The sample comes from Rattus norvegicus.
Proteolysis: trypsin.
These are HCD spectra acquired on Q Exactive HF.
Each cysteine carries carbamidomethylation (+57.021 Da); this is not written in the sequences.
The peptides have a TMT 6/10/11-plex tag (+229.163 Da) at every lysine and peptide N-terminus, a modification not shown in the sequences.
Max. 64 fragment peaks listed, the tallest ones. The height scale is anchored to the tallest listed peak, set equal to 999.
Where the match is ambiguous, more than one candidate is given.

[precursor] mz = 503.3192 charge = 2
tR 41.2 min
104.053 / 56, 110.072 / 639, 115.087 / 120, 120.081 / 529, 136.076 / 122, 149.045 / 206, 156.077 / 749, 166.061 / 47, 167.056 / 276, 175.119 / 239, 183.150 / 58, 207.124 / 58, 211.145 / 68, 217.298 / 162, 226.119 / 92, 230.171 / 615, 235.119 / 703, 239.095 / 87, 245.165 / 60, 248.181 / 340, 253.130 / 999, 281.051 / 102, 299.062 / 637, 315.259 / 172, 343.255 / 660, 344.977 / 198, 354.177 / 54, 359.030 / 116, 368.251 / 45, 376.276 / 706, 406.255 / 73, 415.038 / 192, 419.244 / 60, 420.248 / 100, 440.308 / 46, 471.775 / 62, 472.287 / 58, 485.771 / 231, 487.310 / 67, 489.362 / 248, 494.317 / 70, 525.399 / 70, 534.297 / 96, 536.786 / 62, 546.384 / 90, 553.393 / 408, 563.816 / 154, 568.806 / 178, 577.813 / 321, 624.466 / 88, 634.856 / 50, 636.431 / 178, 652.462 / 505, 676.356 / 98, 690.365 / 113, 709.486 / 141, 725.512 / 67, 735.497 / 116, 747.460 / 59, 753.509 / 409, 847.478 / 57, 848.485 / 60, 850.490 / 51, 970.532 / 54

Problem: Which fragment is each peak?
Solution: [(156.08, "y1 +H"), (253.13, "y2 +P"), (354.18, "y3 +T"), (343.26, "b1 +L"), (440.31, "b2 +P"), (553.39, "b3 +L"), (652.46, "b4 +V"), (753.51, "b5 +T"), (235.12, "y2-H2O"), (735.50, "b5-H2O"), (315.26, "a1"), (525.40, "a3"), (624.47, "a4"), (725.51, "a5"), (494.32, "precursor-H2O^2"), (110.07, "immonium H"), (230.17, "cleaved tag")]

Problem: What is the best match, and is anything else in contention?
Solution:
  LPLVTPH: 99%

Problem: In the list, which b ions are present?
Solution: b1, b2, b3, b4 and b5.

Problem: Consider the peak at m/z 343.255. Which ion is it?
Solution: The ion b1 gives the peak at m/z 343.255; it corresponds to the first residue (L), charge 1+.